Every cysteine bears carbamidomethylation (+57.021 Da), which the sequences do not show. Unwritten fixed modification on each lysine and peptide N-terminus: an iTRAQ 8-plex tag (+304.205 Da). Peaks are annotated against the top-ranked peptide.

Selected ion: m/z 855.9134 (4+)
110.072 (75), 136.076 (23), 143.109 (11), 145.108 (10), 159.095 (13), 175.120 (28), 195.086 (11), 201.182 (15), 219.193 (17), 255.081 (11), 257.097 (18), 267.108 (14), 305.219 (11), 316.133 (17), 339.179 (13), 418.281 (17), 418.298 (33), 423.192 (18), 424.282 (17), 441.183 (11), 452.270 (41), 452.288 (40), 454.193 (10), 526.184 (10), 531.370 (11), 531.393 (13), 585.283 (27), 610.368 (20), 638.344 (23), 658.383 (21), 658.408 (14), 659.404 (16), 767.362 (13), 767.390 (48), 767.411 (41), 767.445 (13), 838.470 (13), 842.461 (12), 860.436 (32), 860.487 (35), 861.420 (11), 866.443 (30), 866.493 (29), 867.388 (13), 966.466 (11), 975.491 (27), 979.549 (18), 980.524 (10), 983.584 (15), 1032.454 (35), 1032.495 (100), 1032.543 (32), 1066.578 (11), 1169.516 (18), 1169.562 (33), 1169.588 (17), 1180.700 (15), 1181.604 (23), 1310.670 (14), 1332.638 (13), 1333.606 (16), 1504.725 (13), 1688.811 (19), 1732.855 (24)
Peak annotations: y1 at 175.12 | y5 at 658.38 | y7 at 860.44 | y8 at 975.49 | y9 at 1032.50 | y10 at 1169.56 | y10++ at 585.28 | y11 at 1332.64 | y15 at 1688.81 | b1 at 452.29 | b3 at 767.41 | b5 at 979.55 | b6 at 1066.58 | b7 at 1181.60 | b8 at 1310.67 | b10 at 1504.73 | b12 at 1732.86 | y21-NH3++ at 1169.52 | a1 at 424.28 | a2 at 610.37 | int(HG) at 195.09 | int(EH) at 267.11 | int(WE) at 316.13 | int(TGTY) at 423.19 | imm H at 110.07 | imm Y at 136.08
Candidates, best first:
1) FWEVISDEHGIDPTGTYHGDSDLQLER	99%
PTMs: only the fixed ones
Chemical formula: C144[13C]7H222N39[15N]O51
Calculated mass: 3419.6213 Da
Bonds covered: 15 of 26
Precursor neutral mass: 3419.624 Da
Stretches of unproven order: W2-E3, V4-I5, H9-G10, I11-D12, P13-T16, S21-D22, L23-E26

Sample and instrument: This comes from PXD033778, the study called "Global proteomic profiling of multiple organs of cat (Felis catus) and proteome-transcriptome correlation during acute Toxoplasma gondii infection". Organism(s): Felis catus. Conditions of this sample: time: 7 days post-infection. The protease here was trypsin. The instrument in this experiment was TripleTOF 5600.